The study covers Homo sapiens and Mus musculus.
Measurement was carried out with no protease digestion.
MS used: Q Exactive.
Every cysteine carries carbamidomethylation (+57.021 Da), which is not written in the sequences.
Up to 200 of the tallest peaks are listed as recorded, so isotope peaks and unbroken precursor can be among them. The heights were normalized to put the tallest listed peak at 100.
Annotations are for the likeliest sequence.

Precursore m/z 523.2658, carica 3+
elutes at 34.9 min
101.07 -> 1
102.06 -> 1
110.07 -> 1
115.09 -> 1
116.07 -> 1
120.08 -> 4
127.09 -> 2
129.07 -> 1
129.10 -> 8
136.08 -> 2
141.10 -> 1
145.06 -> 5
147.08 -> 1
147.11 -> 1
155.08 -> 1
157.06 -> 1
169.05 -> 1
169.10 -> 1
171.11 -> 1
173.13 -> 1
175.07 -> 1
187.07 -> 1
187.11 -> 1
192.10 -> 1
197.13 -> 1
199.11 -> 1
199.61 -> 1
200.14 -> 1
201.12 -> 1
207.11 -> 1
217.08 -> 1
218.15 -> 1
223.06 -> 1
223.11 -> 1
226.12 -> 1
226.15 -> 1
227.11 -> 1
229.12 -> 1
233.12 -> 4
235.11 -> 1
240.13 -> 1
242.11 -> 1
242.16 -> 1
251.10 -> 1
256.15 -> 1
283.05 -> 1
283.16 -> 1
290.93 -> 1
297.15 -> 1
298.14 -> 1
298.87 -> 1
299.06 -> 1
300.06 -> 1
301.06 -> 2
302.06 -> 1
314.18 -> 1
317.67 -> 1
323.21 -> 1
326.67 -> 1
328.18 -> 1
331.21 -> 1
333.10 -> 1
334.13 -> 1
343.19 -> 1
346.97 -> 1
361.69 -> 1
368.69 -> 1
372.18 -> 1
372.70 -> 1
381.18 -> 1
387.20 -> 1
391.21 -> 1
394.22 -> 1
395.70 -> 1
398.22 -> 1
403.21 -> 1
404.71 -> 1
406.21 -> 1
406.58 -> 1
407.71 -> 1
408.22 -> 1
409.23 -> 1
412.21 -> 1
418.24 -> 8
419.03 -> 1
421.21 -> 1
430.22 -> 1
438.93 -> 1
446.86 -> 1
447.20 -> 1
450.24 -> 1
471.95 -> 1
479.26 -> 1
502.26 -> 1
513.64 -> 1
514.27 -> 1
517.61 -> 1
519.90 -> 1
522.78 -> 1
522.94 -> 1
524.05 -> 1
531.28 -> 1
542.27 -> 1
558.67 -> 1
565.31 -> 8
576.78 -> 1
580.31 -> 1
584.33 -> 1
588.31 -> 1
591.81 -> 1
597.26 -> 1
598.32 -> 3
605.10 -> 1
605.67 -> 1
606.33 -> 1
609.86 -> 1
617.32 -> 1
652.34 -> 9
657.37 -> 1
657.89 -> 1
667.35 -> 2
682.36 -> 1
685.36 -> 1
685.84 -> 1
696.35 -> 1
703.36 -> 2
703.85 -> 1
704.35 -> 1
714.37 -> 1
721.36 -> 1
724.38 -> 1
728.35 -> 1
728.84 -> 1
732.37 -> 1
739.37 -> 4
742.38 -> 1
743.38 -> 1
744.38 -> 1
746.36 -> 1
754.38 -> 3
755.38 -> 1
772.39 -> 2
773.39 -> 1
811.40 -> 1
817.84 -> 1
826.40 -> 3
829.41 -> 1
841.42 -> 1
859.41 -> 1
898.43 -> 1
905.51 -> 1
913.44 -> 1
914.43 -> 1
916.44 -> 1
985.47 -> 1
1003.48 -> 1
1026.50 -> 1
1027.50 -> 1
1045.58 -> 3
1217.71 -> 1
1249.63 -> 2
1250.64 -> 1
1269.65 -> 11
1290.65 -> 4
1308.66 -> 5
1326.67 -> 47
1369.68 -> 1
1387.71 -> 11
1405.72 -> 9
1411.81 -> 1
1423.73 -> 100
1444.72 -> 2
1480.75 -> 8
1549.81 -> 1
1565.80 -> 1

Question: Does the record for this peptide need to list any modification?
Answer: No, none.

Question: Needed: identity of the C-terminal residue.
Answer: The residue is glycine (G).

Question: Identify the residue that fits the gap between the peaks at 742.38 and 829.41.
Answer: The two peaks differ by 87.03; this matches serine (S), residue mass 87.03.

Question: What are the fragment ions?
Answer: 331.21 y3 +RVG | 418.24 y4 +S | 565.31 y5 +F | 283.16 y5(2+) | 652.34 y6 +S | 326.67 y6(2+) | 739.37 y7 +S | 826.40 y8 +S | 913.44 y9 +S | 591.81 y11(2+) +RI | 1269.65 y12 +S | 1326.67 y13 +G | 1423.73 y14 +P | 1480.75 y15 +G | 145.06 b2 +SG | 242.11 b3 +P | 542.27 b6 +GSR | 328.18 b7(2+) +I | 742.38 b8 +S | 829.41 b9 +S | 1003.48 b11 +SS | 314.18 y3-NH3 | 317.67 y6-H2O(2+) | 721.36 y7-H2O | 1308.66 y13-H2O | 1405.72 y14-H2O | 703.36 y14-H2O(2+) | 703.85 y14-NH3(2+) | 724.38 b8-H2O | 811.40 b9-H2O | 406.21 b9-H2O(2+) | 898.43 b10-H2O | 985.47 b11-H2O | 127.09 internal GP-CO | 147.08 internal SS-CO | 155.08 internal GP | 157.06 internal SS-H2O | 173.13 internal IS-CO | 175.07 internal SS | 201.12 internal IS | 207.11 internal SF-CO | 235.11 internal SF | 391.21 internal FSR | 398.22 internal PGSR | 120.08 immonium F | 704.35 y14-NH3(2+)+i | 743.38 b8+i | 914.43 y9+i

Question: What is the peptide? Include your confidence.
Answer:
1) SGPGSRISSSSFSRVG - 95%